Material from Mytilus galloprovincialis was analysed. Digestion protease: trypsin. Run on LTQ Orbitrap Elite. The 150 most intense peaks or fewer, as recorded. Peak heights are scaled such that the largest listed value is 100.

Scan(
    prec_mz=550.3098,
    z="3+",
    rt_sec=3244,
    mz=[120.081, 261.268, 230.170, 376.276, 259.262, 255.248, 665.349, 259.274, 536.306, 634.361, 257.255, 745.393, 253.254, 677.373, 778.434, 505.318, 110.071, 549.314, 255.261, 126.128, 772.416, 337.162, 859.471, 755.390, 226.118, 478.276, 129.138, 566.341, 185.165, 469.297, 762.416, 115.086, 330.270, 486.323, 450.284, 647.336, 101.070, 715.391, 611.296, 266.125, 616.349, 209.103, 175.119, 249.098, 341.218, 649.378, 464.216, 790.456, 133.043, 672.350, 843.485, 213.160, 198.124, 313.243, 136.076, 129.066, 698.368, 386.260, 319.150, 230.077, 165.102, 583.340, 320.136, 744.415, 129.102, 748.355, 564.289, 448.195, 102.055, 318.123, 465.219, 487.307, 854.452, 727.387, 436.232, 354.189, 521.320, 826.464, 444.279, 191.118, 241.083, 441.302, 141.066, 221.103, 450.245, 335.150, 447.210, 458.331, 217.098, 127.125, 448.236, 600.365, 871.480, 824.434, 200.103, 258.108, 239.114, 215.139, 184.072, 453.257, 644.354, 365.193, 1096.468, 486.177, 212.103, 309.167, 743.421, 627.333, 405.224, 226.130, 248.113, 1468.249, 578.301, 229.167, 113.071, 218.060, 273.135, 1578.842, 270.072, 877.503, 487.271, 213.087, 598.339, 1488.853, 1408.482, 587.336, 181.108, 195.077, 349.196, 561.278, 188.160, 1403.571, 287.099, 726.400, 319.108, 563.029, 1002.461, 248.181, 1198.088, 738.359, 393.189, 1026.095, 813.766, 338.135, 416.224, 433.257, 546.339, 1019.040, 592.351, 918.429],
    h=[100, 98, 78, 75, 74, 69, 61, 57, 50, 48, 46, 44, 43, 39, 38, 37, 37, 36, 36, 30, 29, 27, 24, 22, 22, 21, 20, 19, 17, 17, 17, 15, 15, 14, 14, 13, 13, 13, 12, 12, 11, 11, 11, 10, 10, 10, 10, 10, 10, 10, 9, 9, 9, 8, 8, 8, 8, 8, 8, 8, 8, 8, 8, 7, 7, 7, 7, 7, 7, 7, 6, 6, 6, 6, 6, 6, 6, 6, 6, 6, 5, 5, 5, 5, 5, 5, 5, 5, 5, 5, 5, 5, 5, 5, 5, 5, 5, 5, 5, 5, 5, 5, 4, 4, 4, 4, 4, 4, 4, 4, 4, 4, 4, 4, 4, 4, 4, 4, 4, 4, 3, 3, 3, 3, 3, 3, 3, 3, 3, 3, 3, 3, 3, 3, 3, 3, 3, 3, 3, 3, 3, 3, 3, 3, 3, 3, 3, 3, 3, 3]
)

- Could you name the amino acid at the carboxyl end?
  It is lysine (K).

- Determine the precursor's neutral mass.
  Neutral mass: 1647.908 Da; formula: (m/z − 1.00728) × 3.

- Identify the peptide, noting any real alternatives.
  LVQHAQIPQEEK[TMT6plex] (fairly confident)

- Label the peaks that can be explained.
  intact tag = 230.170; y1 = 376.276; y3 = 634.361; y4-NH3 = 745.393; b6 = 677.373; y2 = 505.318; H immonium = 110.071; reporter ion = 126.128; int(QHA) = 337.162; y5 = 859.471; b4 = 478.276; reporter ion = 129.138; a2 = 185.165; y4 = 762.416; a4 = 450.284; Q immonium = 101.070; y3-H2O = 616.349; b3 = 341.218; a6 = 649.378; b7 = 790.456; b2 = 213.160; y4-H2O = 744.415; b10-NH3++ = 564.289; E immonium = 102.055; int(QHAQ) = 465.219; y2-H2O = 487.307; int(VQHA) = 436.232; int(HAQI) = 450.245; reporter ion = 127.125; int(VQH) = 365.193; y3-NH3++ = 309.167

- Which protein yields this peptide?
  Syntaxin-binding protein 1 (MGAL_10B014175, A0A8B6GDM0), residues 429 to 440 (other genes whose proteins hold it: 1).